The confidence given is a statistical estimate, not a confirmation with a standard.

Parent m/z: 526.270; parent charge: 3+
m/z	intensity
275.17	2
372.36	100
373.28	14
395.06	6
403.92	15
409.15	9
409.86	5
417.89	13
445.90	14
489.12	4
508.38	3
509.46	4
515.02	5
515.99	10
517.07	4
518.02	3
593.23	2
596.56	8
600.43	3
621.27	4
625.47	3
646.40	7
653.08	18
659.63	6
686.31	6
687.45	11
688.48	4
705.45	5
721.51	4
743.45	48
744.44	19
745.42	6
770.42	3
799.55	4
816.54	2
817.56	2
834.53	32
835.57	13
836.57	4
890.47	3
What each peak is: 275.17 y2; 646.40 y6; 743.45 y7; 372.36 y7^2; 890.47 y8; 445.90 y8^2; 600.43 b5; 687.45 b6; 834.53 b7; 417.89 b7^2; 816.54 b7-18; 409.15 b7-18^2 or b7-17^2; 688.48 b6+i; 744.44 y7+i; 835.57 b7+i
Candidate: MKLNISFPAT[Dehydrated]GC[Carbamidomethyl]QK, probability 0.75

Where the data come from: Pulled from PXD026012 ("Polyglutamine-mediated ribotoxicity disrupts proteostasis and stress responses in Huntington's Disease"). Organisms in this study: Homo sapiens and Mus musculus. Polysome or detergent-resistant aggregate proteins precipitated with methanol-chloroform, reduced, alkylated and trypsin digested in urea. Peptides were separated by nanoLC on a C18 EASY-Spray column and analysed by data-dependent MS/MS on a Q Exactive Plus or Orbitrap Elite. Conditions of this sample: method: CID, ion trap MS/MS peak list (MaxQuant). Protease used: trypsin. Fragment m/z values are accurate only to about 0.5.